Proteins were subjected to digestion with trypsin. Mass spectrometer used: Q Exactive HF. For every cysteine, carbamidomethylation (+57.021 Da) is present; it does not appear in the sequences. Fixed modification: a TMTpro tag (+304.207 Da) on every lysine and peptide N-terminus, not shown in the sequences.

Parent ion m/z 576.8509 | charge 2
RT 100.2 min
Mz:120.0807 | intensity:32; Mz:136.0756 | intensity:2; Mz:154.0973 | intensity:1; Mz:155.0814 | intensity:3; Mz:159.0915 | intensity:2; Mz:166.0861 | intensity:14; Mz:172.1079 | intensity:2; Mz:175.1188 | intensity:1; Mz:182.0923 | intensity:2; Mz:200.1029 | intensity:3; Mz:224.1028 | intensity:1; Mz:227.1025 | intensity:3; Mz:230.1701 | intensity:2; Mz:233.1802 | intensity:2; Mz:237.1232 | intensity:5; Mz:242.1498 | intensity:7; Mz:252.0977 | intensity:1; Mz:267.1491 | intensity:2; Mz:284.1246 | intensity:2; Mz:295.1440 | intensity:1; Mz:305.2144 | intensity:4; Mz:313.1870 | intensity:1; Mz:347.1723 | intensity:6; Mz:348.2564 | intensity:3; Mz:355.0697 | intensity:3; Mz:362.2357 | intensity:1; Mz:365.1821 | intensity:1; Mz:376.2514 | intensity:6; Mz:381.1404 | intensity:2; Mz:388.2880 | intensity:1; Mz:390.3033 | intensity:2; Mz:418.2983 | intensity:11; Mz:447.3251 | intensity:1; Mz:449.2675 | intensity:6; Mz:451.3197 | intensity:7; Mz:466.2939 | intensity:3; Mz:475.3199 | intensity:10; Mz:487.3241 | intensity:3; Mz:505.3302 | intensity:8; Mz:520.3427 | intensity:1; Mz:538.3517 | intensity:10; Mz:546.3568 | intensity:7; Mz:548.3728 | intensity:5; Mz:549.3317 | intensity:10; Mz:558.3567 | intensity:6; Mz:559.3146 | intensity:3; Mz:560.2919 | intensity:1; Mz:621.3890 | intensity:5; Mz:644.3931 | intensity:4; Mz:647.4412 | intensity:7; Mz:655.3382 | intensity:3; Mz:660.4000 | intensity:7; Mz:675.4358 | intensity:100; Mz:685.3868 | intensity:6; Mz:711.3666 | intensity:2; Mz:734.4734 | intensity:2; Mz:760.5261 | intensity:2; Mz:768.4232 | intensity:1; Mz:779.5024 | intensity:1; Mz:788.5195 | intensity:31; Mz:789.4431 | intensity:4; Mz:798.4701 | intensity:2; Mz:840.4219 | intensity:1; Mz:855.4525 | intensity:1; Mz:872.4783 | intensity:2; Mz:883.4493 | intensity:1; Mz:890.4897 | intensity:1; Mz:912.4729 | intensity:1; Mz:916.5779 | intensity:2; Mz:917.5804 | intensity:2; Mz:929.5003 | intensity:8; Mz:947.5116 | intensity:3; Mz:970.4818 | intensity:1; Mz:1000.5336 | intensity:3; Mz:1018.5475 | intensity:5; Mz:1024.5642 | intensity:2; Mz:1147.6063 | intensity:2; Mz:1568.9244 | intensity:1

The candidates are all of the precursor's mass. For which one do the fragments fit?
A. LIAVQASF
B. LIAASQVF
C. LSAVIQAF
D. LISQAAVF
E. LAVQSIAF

C, LSAVIQAF. b and y ions that find a matching peak: 2 for A, 2 for B, 8 for C, 2 for D and 4 for E.

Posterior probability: 99%
Fragment assignments:
- 120.08: immonium F
- 166.09: y1
- 172.11: internal QA-CO
- 200.10: internal QA
- 237.12: y2
- 242.15: internal IQ
- 305.21: tag ion
- 313.19: internal IQA
- 347.17: y3-H2O
- 365.18: y3
- 390.30: a1
- 418.30: b1
- 487.32: b2-H2O
- 505.33: b2
- 548.37: a3
- 558.36: b3-H2O
- 647.44: a4
- 675.44: b4
- 760.53: a5
- 788.52: b5
- 916.58: b6